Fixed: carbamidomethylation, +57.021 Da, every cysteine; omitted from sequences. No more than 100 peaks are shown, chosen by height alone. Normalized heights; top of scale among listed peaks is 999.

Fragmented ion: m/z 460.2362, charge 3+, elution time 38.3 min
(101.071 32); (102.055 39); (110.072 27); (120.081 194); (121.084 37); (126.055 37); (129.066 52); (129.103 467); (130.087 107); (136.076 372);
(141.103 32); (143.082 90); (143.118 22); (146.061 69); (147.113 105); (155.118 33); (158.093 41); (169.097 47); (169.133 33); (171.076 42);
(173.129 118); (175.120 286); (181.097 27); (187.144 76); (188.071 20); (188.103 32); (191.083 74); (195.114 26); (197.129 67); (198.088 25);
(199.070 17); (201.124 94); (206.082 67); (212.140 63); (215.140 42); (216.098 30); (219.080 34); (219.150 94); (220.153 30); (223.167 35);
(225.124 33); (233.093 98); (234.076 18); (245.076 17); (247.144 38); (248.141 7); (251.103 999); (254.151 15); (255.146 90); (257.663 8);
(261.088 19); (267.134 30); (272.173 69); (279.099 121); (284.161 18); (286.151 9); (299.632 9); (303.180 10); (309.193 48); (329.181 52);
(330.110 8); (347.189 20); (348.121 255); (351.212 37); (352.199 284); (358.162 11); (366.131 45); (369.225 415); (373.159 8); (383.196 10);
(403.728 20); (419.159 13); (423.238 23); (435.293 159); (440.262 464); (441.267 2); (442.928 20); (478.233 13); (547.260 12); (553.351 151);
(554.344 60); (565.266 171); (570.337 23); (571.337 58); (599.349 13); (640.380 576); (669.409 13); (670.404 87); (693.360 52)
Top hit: NTIEDLKSMEAK
Probability correct: 90%
Alternative assignments: n/a
Molecular formula: C57H99N15O22S | Theoretical neutral mass: 1377.6810 Da | Mass error: +4.2 ppm | Intensity explained: 16% | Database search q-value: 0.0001 | Source protein: Selenium metabolism protein YedF (yedF, A0A0B7GUF4) | Measured neutral mass: 1377.687 Da
Matched peaks: 147.113 is y(1) +K, 347.189 is y(3) +EA, 478.233 is y(4) +M, 565.266 is y(5) +S, 693.360 is y(6) +K, 403.728 is y(7)++ +L, 216.098 is b(2) +NT, 329.181 is b(3) +I, 129.103 is y(1)-H2O, 130.087 is y(1)-NH3, 201.124 is y(2)-NH3, 547.260 is y(5)-H2O, 198.088 is b(2)-H2O, 199.070 is b(2)-NH3, 188.103 is a(2), 102.055 is imm(E)
Another precursor seems to contribute: DYSLAPPR, charge 2, m/z 459.74; its peaks: 175.120 is y(1), 272.173 is y(2), 279.099 is b(2), 366.131 is b(3), 369.225 is y(3), 440.262 is y(4), 640.380 is y(6)

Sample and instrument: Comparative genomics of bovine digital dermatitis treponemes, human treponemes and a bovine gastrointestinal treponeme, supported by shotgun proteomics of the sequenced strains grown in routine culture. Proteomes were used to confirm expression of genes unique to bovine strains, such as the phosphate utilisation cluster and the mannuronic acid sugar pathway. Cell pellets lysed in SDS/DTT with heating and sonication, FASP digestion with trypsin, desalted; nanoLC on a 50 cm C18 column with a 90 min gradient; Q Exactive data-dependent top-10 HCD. Sample details: material: cell pellet. Proteins were proteolysed with trypsin. Acquisition instrument: Q Exactive.